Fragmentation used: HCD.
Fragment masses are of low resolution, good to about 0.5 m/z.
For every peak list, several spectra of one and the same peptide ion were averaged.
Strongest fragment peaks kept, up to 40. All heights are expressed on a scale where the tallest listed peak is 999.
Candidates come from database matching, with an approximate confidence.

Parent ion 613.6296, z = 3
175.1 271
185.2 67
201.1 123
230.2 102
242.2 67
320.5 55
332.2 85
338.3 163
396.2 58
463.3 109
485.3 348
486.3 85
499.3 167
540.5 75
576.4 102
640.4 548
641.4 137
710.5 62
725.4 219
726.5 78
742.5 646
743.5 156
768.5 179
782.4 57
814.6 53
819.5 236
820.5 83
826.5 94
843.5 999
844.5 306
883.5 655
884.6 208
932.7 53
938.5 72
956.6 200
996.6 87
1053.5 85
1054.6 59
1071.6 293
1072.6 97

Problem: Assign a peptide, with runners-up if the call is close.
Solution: HM[+15.9949]EILQDLTQEFYR (99%)

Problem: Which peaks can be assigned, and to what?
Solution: 175.1: y1; 338.3: y2; 396.2: b3-H2O; 485.3: y3; 486.3: y3 iso1; 540.5: b9-H2O^2+; 640.4: b5; 641.4: b5 iso1; 725.4: y5-NH3; 726.5: y5-NH3 iso1; 742.5: y5; 743.5: y5 iso1; 768.5: b6; 826.5: y6-NH3; 843.5: y6; 844.5: y6 iso1; 883.5: b7; 884.6: b7 iso1; 938.5: y7-H2O; 956.6: y7; 996.6: b8; 1053.5: y8-H2O; 1071.6: y8; 1072.6: y8 iso1

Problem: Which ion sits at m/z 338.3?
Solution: m/z 338.3 is due to y2, that is, the last 2 residues (YR), charge 1+.

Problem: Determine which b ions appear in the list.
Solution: b5, b6, b7 and b8.

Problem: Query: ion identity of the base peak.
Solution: m/z: 843.5 | Ion: y6 | Description: the last 6 residues (TQEFYR), charge 1+

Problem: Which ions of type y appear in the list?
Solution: y1, y2, y3, y5, y6, y7 and y8.